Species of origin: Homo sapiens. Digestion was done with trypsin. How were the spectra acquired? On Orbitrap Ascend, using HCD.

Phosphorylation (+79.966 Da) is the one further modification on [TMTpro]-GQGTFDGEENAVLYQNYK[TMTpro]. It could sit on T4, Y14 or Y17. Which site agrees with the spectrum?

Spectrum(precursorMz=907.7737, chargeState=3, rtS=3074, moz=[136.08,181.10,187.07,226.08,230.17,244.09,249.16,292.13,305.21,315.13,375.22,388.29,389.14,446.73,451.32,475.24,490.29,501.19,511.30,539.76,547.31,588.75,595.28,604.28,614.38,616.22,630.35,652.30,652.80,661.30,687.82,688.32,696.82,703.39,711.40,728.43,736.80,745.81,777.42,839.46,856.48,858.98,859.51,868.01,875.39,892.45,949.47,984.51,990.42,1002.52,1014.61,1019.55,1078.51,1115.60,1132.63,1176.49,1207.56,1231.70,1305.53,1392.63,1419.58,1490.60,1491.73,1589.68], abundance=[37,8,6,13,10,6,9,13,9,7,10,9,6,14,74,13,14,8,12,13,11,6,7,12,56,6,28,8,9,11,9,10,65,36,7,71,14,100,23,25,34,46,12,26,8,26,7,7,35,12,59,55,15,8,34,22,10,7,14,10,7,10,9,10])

It sits on T4: [TMTpro]-GQGT[Phospho]FDGEENAVLYQNYK[TMTpro]. For b6 at 990.42, y5 at 1019.55 and y6 at 1132.63, T4 gives a match and placement on Y14 gives none. The site that agrees with y2 at 614.38, y3 at 728.43 and y5 at 1019.55 is T4 and not Y17.

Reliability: 0.99
Peaks accounted for: 136.08 is immonium Y, 187.07 is internal GE, 226.08 is internal EN-H2O, 244.09 is internal EN, 292.13 is internal YQ, 305.21 is whole tag, 315.13 is internal ENA, 451.32 is y1, 490.29 is b2, 547.31 is b3, 614.38 is y2, 630.35 is b4-H3PO4, 711.40 is y3-NH3, 728.43 is y3, 777.42 is b5-H3PO4, 839.46 is y4-NH3, 856.48 is y4, 875.39 is b5, 892.45 is b6-H3PO4, 949.47 is b7-H3PO4, 990.42 is b6, 1002.52 is y5-NH3, 1019.55 is y5, 1078.51 is b8-H3PO4, 1115.60 is y6-NH3, 1132.63 is y6, 1176.49 is b8, 1207.56 is b9-H3PO4, 1231.70 is y7, 1305.53 is b9, 1392.63 is b11-H3PO4, 1419.58 is b10, 1490.60 is b11, 1589.68 is b12